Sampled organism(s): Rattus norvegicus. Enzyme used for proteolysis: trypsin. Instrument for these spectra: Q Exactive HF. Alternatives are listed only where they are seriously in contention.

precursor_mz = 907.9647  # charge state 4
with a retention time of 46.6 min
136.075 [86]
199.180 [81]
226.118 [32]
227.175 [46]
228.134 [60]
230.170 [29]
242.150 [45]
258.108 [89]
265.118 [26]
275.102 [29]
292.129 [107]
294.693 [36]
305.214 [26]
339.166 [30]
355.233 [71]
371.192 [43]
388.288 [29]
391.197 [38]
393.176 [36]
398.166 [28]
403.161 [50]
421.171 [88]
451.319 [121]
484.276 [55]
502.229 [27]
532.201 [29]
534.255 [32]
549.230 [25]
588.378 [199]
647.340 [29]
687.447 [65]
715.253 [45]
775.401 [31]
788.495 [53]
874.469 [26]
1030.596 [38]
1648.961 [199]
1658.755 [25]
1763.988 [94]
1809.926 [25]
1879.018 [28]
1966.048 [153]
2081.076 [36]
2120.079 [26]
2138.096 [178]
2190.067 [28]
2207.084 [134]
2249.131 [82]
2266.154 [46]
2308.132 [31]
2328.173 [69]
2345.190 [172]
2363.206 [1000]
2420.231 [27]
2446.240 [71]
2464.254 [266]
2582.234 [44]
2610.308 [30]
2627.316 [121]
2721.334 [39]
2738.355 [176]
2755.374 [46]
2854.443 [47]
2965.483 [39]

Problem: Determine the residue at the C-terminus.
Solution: It is lysine (K).

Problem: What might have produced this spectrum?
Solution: ILQEYQVQYTPQGDSDDGK(tmtpro)ENQTVHK(tmtpro)
Certainty: 99%

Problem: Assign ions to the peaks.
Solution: y1 (451.319), y2 (588.378), y2^2 (294.693), y3 (687.447), y4 (788.495), y6 (1030.596), y9 (1648.961), y10 (1763.988), y11 (1879.018), y12 (1966.048), y13 (2081.076), y14 (2138.096), y15 (2266.154), y16 (2363.206), y17 (2464.254), y18 (2627.316), y19 (2755.374), y20 (2854.443), b2 (227.175), b3 (355.233), b4 (484.276), b5 (647.340), b6 (775.401), b7 (874.469), y14-H2O (2120.079), y15-NH3 (2249.131), y16-H2O (2345.190), y17-H2O (2446.240), y18-NH3 (2610.308), y19-NH3 (2738.355), y21-NH3 (2965.483), b20-NH3 (2582.234), a2 (199.180), internal-PQ (226.118), internal-QV (228.134), internal-LQ (242.150), internal-QE (258.108), internal-YT (265.118), internal-YQ (292.129), internal-LQE (371.192), internal-YQV (391.197), internal-QYT (393.176), internal-PQGD (398.166), internal-QEY-H2O (403.161), internal-QEY (421.171), internal-LQEY (534.255), internal-QEYQ (549.230), imm(Y) (136.075), intact tag (305.214)

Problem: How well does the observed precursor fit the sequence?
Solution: The theoretical m/z is 907.9648, which gives an error of -0.1 ppm.

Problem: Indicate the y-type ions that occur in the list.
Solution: y1, y2, y3, y4, y6, y9, y10, y11, y12, y13, y14, y15, y16, y17, y18, y19 and y20.

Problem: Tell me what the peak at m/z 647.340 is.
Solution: The ion b5 gives the peak at m/z 647.340; it corresponds to the first 5 residues (ILQEY), charge 1+.